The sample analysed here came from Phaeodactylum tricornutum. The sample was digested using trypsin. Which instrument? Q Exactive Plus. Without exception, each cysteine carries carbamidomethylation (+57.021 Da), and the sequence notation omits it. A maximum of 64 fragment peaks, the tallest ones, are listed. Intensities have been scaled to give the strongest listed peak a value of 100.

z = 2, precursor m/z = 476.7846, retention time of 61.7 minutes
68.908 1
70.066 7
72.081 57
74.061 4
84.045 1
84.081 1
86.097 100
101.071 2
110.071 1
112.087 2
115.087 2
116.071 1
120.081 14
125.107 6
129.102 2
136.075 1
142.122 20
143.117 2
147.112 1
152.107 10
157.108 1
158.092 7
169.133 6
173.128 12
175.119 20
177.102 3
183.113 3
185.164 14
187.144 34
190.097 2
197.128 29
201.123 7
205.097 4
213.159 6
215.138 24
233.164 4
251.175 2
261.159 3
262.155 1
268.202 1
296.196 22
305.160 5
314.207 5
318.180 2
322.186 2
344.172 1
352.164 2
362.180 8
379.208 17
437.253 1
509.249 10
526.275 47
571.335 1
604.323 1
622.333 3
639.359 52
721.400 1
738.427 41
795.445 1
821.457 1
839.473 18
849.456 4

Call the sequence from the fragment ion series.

Since the precursor at m/z 476.7846 has charge 2+, its neutral mass is 951.555 Da.

y ladder (C-terminus first), start = water + proton (19.018):
y1 175.119: +156.101 = R
y2 322.186: +147.067 = F
y3 379.208: +57.022 = G
y4 526.275: +147.067 = F
y5 639.359: +113.084 = L/I
y6 738.427: +99.068 = V
y7 839.473: +101.046 = T
Delta (MH+ - last y): 113.09 = L/I

b-ion ladder, read starting at the N-terminus, from a single proton (1.007):
b2 215.138: +214.131 = a gap that could be L/I + T
b3 314.207: +99.069 = V

The match is LTVLFGFR (calculated mass 951.554 Da). The steps do not tell L from I, so the letters chosen there are not shown by the ladders.

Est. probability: 0.99
Interpreted peaks: imm V = 72.081, imm T = 74.061, imm L/I = 86.097, imm R-NH3 = 112.087, imm F = 120.081, y1-H2O+ = 157.108, y1-NH3+ = 158.092, int(TV-CO) = 173.128, y1+ = 175.119, int(FG-CO) = 177.102, int(TV-H2O) = 183.113, int(VL-CO) = 185.164, a2+ = 187.144, b2-H2O+ = 197.128, int(TV) = 201.123, int(FG) = 205.097, int(VL) = 213.159, b2+ = 215.138, int(LF-CO) = 233.164, int(LF) = 261.159, b3-H2O+ = 296.196, y2-NH3+ = 305.160, b3+ = 314.207, int(LFG) = 318.180, y2+ = 322.186, int(FGF) = 352.164, y3-NH3+ = 362.180, y3+ = 379.208, y4-NH3+ = 509.249, y4+ = 526.275, y5-NH3+ = 622.333, y5+ = 639.359, y6-NH3+ = 721.400, y6+ = 738.427, y7-H2O+ = 821.457, y7+ = 839.473